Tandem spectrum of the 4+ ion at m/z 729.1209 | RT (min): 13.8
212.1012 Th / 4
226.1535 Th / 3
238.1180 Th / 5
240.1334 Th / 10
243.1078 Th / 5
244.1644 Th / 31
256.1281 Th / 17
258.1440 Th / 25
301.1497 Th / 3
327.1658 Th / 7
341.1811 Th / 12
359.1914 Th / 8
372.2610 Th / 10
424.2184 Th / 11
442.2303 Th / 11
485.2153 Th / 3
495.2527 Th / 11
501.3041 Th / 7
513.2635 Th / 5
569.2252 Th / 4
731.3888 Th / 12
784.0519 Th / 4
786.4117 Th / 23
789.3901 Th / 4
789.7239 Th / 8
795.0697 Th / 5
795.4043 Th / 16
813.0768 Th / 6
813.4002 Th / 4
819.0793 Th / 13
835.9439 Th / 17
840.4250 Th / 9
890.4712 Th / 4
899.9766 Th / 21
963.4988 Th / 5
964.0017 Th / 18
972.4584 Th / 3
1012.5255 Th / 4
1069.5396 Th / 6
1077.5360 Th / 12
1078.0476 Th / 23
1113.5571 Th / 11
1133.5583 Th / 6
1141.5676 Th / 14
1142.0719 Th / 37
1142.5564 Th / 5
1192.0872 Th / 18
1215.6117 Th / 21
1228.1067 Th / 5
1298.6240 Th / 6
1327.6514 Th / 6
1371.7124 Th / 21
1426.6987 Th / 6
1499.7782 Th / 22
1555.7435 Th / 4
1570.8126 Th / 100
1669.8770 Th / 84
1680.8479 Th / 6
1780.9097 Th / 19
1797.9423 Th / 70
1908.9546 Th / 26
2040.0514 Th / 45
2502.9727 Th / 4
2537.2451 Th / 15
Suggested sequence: SVATTATGANNQQVAQRPSATQTEEKPK (almost certain, 99%)
Modified residues: none
Monoisotopic mass: 2912.4588 Da
Mass error: -1.5 ppm
Bond coverage: 18 of 27
From protein: SHSP domain-containing protein (SMACR_04230, A0A8S8ZTD5)
Organism: Sordaria macrospora
Order taken from the database: S1-A3, T5-A6, G8-A9, P18-Q22, P27-K28
Matched peaks: 226.1535: y2-H2O | 238.1180: int. PSA-H2O | 240.1334: b3-H2O | 243.1078: int. NQ | 244.1644: y2 | 256.1281: int. PSA | 258.1440: b3 | 301.1497: int. ATQ | 341.1811: b4-H2O | 359.1914: b4 | 372.2610: y3 | 442.2303: b5-H2O | 501.3041: y4 | 513.2635: b6-H2O | 731.3888: y6 | 795.0697: y22(3+) | 890.4712: y16-H2O(2+) | 963.4988: y17(2+) | 1077.5360: y19(2+) | 1133.5583: b23-H2O(2+) | 1141.5676: y21(2+) | 1142.5564: b23(2+) | 1192.0872: y22(2+) | 1215.6117: y11 | 1371.7124: y12 | 1499.7782: y13 | 1570.8126: y14 | 1669.8770: y15 | 1680.8479: b17-H2O | 1780.9097: y16-NH3 | 1797.9423: y16 | 1908.9546: y17-NH3 | 2040.0514: y18 | 2537.2451: y24-H2O

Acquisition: organism=Sordaria macrospora. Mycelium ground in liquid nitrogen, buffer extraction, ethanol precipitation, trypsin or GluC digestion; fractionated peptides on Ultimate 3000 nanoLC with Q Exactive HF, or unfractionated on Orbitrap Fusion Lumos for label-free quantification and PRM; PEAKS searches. Sample conditions: strain: R19027 (wild type); genotype: wild type; genome: PRJNA391581; material: mycelium; time: 7 days; medium: BMM liquid medium; method: trypsin digestion, pH 8. Protease: trypsin.